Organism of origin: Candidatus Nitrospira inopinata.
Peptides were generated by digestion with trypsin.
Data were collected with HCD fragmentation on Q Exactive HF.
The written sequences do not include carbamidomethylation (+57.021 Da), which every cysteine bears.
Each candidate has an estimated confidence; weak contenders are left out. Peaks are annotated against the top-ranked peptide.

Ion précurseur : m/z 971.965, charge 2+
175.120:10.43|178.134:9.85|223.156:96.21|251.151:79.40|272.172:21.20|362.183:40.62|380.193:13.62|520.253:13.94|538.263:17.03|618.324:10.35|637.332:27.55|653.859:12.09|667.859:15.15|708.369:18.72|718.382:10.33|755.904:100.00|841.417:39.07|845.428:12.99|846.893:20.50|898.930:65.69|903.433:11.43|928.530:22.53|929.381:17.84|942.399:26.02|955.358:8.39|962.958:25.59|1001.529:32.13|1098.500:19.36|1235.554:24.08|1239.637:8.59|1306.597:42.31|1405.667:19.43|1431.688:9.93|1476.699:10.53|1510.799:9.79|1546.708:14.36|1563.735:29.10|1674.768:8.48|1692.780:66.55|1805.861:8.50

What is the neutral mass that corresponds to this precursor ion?
Multiplying (m/z − 1.00728) by 2 gives a neutral mass of 1941.915 Da.

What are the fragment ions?
223.156 a(2)+, 251.151 b(2)+, 362.183 b(3)-H2O+, 380.193 b(3)+, 520.253 b(5)-H2O+, 538.263 b(5)+, 618.324 b(11)++, 637.332 b(6)+, 667.859 b(12)++, 708.369 b(7)+, 718.382 b(13)++, 841.417 b(15)++, 845.428 b(8)+, 846.893 y(16)++, 898.930 b(16)++, 903.433 y(17)++, 942.399 y(9)+, 962.958 precursor-H2O++, 1001.529 b(9)+, 1098.500 y(10)+, 1235.554 y(11)+, 1306.597 y(12)+, 1405.667 y(13)+, 1476.699 y(14)+, 1546.708 y(15)-NH3+, 1563.735 y(15)+, 1674.768 y(16)-H2O+, 1692.780 y(16)+, 1805.861 y(17)+

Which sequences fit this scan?
HIESAVAHRPHVTMDDGA, 99%

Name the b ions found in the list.
b2, b3, b5, b6, b7, b8, b9, b11, b12, b13, b15 and b16.

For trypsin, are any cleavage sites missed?
Zero.

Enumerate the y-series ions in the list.
y9, y10, y11, y12, y13, y14, y15, y16 and y17.